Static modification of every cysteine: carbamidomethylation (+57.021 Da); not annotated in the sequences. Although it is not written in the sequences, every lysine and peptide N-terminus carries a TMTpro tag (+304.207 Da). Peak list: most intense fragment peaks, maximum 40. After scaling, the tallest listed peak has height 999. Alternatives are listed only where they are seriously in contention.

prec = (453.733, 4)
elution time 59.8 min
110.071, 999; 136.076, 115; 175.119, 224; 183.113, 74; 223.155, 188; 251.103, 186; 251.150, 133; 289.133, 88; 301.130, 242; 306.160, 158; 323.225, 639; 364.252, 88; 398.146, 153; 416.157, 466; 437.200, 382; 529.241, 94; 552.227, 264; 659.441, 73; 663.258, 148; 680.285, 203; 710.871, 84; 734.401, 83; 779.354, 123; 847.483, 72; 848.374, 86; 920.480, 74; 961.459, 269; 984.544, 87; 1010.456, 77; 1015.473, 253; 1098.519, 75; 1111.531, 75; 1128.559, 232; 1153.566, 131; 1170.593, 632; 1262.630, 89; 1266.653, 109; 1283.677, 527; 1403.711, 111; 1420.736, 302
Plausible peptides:
1. LDYHISVQDMMR (99%)
Modifications: only the fixed ones
Formula: C72[13C]7H127N19[15N]2O23S2
Calculated monoisotopic mass: 1810.9031 Da
Share of listed intensity explained: 44%
Bond coverage: 6 of 11
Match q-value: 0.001
Protein: ATP synthase peripheral stalk subunit b, mitochondrial (Atp5pb, P19511)
Residues: 197-208
Measured neutral mass: 1810.903 Da
Fragment annotation: 110.07 is imm(H), 136.08 is imm(Y), 175.12 is y1, 289.13 is y2-NH3, 306.16 is y2, 416.16 is internal DYH, 437.20 is y3, 529.24 is internal DYHI, 552.23 is y4, 663.26 is y5-NH3, 680.29 is y5, 779.35 is y6, 848.37 is y7-H2O, 961.46 is y8-H2O, 1098.52 is y9-H2O

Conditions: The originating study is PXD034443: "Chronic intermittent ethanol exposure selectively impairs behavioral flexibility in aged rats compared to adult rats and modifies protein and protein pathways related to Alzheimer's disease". Species of origin: Rattus norvegicus. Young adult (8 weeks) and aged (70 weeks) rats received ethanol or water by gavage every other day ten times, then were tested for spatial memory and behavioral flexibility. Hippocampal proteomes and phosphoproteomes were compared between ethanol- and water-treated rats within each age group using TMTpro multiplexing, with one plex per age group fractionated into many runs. Experimental condition: material: hippocampus; time: young adult (8 weeks old at start); tmt mix: ethanol gavage and water gavage rats; fraction: 2. Proteins were subjected to digestion with trypsin. Spectra from Q Exactive HF.